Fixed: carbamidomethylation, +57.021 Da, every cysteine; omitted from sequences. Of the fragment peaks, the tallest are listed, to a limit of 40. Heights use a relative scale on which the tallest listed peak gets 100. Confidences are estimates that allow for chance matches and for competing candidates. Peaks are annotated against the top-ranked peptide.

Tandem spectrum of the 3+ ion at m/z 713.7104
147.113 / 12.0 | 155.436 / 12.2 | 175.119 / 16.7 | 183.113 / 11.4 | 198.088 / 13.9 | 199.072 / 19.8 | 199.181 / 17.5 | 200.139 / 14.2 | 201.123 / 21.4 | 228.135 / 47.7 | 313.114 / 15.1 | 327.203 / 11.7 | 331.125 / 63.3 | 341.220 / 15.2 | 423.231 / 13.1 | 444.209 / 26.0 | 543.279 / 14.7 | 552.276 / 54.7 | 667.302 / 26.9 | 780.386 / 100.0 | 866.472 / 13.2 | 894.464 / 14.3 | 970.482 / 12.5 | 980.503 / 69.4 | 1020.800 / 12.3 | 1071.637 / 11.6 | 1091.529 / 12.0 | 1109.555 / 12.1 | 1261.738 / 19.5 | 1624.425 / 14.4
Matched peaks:
| m/z | ion |
|---|---|
| 175.119 | y1+ |
| 423.231 | y3+ |
| 552.276 | y4+ |
| 667.302 | y5+ |
| 780.386 | y6+ |
| 980.503 | y8+ |
| 331.125 | b3+ |
| 444.209 | b4+ |
| 543.279 | b5+ |
| 1091.529 | y9-NH3+ |
| 199.072 | b2-H2O+ |
| 313.114 | b3-H2O+ |
| 866.472 | b8-NH3+ |
| 183.113 | internal SL-H2O |
| 200.139 | internal NL-CO |
| 201.123 | internal SL |
| 228.135 | internal NL |
| 327.203 | internal NLV |
| 341.220 | internal LNL |
Candidate peptides:
  DTNLVLNLFQSLLDEFTR via the M+1 peak (90%)
Elemental formula: C96H152N24O31
Monoisotopic mass: 2137.1055 Da
Explained intensity: 79%
Organism: Homo sapiens
Precursor neutral mass: 2138.109 Da (M+1 peak)

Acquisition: The sample originates from Homo sapiens. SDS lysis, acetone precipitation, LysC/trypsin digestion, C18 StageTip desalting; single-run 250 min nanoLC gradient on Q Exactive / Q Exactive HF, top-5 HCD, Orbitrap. Conditions of this sample: material: cell line; strain: COV318. Peptides were generated by digestion with trypsin. The method of fragmentation was HCD.